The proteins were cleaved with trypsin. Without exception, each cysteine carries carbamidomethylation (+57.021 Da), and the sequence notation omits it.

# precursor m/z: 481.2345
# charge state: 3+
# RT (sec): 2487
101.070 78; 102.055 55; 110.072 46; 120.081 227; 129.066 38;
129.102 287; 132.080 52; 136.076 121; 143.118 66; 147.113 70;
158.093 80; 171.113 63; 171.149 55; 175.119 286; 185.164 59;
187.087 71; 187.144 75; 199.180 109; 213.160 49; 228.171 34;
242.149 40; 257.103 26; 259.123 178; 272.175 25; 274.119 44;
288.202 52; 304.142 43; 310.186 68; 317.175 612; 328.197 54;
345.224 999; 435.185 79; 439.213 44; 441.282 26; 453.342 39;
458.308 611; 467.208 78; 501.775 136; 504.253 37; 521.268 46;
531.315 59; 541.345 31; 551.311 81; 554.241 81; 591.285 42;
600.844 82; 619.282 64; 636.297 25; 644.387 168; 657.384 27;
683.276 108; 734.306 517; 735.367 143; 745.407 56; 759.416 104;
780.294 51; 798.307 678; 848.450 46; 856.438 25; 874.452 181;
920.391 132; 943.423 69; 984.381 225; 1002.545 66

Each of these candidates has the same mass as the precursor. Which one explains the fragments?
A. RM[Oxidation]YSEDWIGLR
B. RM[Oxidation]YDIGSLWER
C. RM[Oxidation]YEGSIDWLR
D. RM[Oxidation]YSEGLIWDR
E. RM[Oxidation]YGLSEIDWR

Best fit: A
The b and y ion matches total 12 for A, 3 for B, 4 for C, 6 for D and 3 for E.

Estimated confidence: 99%
Ions assigned: y1 +R = 175.119; y2 +L = 288.202; y3 +G = 345.224; y4 +I = 458.308; y5 +W = 644.387; y6 +D = 759.416; b2 +RM[Oxidation] = 304.142; b3 +Y = 467.208; b4 +S = 554.241; b5 +E = 683.276; b6 +D = 798.307; b7 +W = 984.381; y1-NH3 = 158.093; y3-NH3 = 328.197; y4-NH3 = 441.282; b5-CH4SO = 619.282; b6-CH4SO = 734.306; b6-H2O = 780.294; b7-CH4SO = 920.391; a3 = 439.213; internal-IG-CO = 143.118; internal-IG = 171.113; imm. E = 102.055; imm. Y = 136.076
Probable second peptide in the scan: GAIVVKEDVAEALK/3 at m/z 481.28, with b2 = 129.066; y1 = 147.113; b3 = 242.149; y5 = 531.315; y7 = 745.407; y8 = 874.452; y9 = 1002.545